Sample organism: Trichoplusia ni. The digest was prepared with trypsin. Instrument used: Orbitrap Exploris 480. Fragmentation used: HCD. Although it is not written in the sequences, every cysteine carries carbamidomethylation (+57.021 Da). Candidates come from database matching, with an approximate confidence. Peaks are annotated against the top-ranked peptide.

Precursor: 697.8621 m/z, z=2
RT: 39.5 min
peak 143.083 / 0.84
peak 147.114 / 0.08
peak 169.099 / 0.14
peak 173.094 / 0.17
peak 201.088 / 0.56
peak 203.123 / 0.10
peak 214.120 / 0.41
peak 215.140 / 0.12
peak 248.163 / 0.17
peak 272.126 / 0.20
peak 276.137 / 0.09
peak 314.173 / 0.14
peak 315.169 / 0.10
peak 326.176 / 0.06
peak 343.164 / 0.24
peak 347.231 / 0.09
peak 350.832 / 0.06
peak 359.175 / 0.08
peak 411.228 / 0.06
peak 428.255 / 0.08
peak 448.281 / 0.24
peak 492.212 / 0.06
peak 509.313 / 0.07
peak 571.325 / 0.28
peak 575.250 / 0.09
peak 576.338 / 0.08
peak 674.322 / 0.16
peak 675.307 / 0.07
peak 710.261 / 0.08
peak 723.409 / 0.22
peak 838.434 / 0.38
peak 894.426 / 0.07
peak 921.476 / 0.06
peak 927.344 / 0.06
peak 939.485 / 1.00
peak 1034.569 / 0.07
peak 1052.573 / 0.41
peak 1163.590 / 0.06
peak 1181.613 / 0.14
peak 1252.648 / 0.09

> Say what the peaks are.
y1	147.114
y2	248.163
y3	347.231
y4	448.281
y5	576.338
y6	723.409
y7	838.434
y8	939.485
y9	1052.573
y10	1181.613
y11	1252.648
b2	143.083
b3	214.120
b4	343.164
y8-H2O	921.476
y9-H2O	1034.569
a4	315.169
int(AE-CO)	173.094
int(AE)	201.088
int(LT)	215.140
int(AAE)	272.126
int(FQ)	276.137
int(AEL)	314.173
int(TDFQ)	492.212

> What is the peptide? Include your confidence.
AAAELTDFQTVTK (prob. 0.99)

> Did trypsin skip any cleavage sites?
No missed sites.

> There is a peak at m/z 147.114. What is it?
m/z 147.114 is assigned as y1, that is, the last residue (K), charge 1+.